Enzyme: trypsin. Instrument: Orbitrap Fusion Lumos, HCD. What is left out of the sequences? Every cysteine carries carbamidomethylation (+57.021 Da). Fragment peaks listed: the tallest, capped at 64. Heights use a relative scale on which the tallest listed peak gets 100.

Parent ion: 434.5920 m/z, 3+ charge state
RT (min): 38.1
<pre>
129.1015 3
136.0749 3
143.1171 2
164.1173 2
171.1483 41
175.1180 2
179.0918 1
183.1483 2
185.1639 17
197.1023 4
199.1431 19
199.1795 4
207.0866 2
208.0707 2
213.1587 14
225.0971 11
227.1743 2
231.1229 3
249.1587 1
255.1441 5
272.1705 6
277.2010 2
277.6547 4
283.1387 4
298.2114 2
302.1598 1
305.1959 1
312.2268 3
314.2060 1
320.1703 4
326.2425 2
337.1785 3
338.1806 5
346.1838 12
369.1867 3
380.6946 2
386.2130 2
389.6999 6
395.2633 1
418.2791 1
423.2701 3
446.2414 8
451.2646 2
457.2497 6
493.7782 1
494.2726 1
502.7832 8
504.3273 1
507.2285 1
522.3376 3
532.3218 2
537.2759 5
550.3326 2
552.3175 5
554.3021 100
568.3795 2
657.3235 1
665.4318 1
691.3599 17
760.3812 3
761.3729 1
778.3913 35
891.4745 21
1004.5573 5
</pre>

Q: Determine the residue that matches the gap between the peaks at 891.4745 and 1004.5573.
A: Peak-to-peak difference 113.0828; matches leucine or isoleucine (L/I), residue mass 113.0841.

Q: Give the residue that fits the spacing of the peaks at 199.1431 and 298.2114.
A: For a gap of 99.0683, the match is valine (V), with residue mass 99.0684.

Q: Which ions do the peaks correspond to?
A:
| m/z | ion |
|---|---|
| 171.1483 | a2 |
| 175.1180 | y1 |
| 185.1639 | int. VL-CO |
| 197.1023 | int. SH-CO |
| 199.1431 | b2 |
| 199.1795 | int. LL-CO |
| 207.0866 | int. SH-H2O |
| 213.1587 | int. VL |
| 225.0971 | int. SH |
| 227.1743 | int. LL |
| 255.1441 | y2-NH3 |
| 272.1705 | y2 |
| 277.6547 | y5^2+ |
| 283.1387 | int. PAN |
| 298.2114 | b3 |
| 312.2268 | int. VVL |
| 314.2060 | int. LLS |
| 320.1703 | int. LSH-H2O |
| 326.2425 | int. VLL |
| 338.1806 | int. LSH |
| 346.1838 | y6^2+ |
| 369.1867 | y3-NH3 |
| 380.6946 | y7-H2O^2+ |
| 386.2130 | y3 |
| 389.6999 | y7^2+ |
| 446.2414 | y8^2+ |
| 451.2646 | int. LLSH |
| 457.2497 | y4 |
| 493.7782 | y9-H2O^2+ |
| 494.2726 | y9-NH3^2+ |
| 502.7832 | y9^2+ |
| 537.2759 | y5-NH3 |
| 552.3175 | y10^2+ |
| 554.3021 | y5 |
| 691.3599 | y6 |
| 760.3812 | y7-H2O |
| 761.3729 | y7-NH3 |
| 778.3913 | y7 |
| 891.4745 | y8 |
| 1004.5573 | y9 |

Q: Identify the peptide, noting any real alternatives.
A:
1. VVVLLSHPANPR, 99%